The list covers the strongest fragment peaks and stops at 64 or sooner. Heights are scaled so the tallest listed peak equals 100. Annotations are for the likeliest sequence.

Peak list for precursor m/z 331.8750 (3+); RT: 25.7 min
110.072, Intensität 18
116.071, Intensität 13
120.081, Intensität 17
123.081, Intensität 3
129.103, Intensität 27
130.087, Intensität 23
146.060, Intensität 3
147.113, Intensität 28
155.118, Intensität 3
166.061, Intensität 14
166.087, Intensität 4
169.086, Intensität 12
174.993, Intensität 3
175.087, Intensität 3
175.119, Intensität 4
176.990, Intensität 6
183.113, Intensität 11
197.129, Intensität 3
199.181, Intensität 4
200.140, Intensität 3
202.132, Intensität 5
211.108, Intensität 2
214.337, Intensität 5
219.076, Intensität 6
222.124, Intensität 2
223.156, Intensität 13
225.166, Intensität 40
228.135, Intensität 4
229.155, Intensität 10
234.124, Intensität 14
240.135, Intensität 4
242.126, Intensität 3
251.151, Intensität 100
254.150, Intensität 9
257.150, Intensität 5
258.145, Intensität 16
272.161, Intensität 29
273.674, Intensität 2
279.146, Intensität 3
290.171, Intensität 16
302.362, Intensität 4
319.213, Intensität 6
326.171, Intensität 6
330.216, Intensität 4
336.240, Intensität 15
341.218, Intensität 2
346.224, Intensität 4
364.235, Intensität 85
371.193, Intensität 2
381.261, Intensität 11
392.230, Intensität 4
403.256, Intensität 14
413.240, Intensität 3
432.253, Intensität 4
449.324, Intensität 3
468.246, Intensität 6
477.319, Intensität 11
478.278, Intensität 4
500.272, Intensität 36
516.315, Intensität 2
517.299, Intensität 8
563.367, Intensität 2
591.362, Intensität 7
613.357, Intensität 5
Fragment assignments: 147.113 is y1 +K | 290.171 is y2 +E[+14.0157] | 403.256 is y3 +L | 202.132 is y3++ | 517.299 is y4 +N | 251.151 is b2 +IH | 364.235 is b3 +I | 477.319 is b4 +I | 591.362 is b5 +N | 129.103 is y1-H2O | 130.087 is y1-NH3 | 272.161 is y2-H2O | 500.272 is y4-NH3 | 613.357 is y5-NH3 | 432.253 is y7-NH3++ | 346.224 is b3-H2O | 223.156 is a2 | 336.240 is a3 | 449.324 is a4 | 563.367 is a5 | 200.140 is IN-CO internal | 228.135 is IN internal | 229.155 is LE[+14.0157]-CO internal | 257.150 is LE[+14.0157] internal | 341.218 is IIN internal | 371.193 is NLE[+14.0157] internal | 478.278 is HIIN internal | 110.072 is imm(H)
Best candidate: IHIINLE[+14.0157]K
Match confidence: 90%
PTMs: methylation on E7; Theoretical neutral mass: 992.6019 Da; Backbone bonds with an ion: 6 of 7; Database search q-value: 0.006; Protein's organism: Legionella pneumophila; Observed mass: 992.603 Da

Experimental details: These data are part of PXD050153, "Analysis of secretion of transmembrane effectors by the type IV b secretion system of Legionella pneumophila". Sample organism: Legionella pneumophila. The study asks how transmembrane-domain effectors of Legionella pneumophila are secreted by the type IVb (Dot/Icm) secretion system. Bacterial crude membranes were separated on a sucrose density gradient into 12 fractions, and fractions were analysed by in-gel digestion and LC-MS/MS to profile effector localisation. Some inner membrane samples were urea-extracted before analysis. Proteolysis was carried out with trypsin. Instrument: Q Exactive (fragmentation by HCD).